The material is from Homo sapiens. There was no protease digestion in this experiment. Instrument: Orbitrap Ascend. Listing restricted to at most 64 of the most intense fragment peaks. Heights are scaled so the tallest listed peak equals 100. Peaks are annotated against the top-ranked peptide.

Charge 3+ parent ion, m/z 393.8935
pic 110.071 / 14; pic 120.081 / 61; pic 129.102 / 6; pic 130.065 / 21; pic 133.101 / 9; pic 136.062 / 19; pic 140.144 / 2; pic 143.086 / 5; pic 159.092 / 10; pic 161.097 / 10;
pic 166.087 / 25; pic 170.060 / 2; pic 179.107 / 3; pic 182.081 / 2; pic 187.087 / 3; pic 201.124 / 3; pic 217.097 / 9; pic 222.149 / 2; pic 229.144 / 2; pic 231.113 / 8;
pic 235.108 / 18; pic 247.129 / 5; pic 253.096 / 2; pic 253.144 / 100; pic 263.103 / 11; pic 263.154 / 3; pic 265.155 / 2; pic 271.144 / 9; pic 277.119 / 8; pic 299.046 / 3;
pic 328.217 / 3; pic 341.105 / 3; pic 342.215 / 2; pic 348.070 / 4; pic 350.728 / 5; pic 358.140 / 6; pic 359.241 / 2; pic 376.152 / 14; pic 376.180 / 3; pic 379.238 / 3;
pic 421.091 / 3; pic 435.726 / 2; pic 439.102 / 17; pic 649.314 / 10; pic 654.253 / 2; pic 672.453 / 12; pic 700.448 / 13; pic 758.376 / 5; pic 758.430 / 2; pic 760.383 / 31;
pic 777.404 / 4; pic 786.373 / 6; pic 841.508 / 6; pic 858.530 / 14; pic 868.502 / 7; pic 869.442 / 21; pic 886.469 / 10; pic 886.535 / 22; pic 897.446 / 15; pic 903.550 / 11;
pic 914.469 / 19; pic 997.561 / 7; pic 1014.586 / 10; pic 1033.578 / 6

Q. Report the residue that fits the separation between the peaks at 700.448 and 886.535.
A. The spacing of 186.087 matches tryptophan (W), whose residue mass is 186.079.

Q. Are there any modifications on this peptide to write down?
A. No.

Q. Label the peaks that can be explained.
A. 166.087 (y1 +F); 129.102 (b2²⁺ +KK); 700.448 (b6); 350.728 (b6²⁺); 886.535 (b7 +W); 1014.586 (b8 +Q); 277.119 (y2-NH3); 342.215 (b6-NH3²⁺); 997.561 (b8-NH3); 672.453 (a6); 858.530 (a7); 120.081 (imm(F)); 159.092 (imm(W))

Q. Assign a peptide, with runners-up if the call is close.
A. KKRSSIWQF
Confidence: highly likely

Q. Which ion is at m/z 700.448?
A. The signal at m/z 700.448 corresponds to b6, namely the first 6 residues (KKRSSI), charge 1+.